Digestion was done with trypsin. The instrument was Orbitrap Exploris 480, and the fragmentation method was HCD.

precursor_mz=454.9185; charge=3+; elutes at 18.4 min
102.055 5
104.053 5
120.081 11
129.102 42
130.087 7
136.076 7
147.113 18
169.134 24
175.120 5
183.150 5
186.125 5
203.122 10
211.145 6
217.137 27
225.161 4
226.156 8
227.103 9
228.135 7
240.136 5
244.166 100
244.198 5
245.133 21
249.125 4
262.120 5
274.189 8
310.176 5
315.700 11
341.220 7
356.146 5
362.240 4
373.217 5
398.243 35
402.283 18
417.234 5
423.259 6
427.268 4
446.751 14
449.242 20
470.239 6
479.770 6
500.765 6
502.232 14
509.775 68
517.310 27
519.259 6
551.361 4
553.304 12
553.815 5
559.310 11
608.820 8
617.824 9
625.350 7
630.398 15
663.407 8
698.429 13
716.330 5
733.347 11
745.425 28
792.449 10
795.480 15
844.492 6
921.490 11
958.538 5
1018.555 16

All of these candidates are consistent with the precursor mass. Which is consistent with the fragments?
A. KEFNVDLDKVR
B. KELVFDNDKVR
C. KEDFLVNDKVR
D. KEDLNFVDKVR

The peptide is KEFNVDLDKVR (A). Ion matches (b and y): 15 for A, 6 for B, 6 for C and 6 for D.

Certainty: 0.99
Identified fragments: {"immonium E": 102.055, "immonium F": 120.081, "y1": 175.120, "b2-H2O": 240.136, "y2": 274.189, "y5^2": 315.700, "y6^2": 373.217, "y3": 402.283, "precursor-NH3^3": 449.242, "y8^2": 479.770, "b4-NH3": 502.232, "y4": 517.310, "b4": 519.259, "y9^2": 553.304, "y10-H2O^2": 608.820, "y10^2": 617.824, "y5": 630.398, "b6-NH3": 716.330, "b6": 733.347, "y6": 745.425, "y7": 844.492, "y8": 958.538}
Another precursor seems to contribute: LMVPEESTLSKK, charge 3, m/z 454.58; its peaks: y1 147.113, b2 245.133, y3 362.240, y6 663.407, y7 792.449, y8 921.490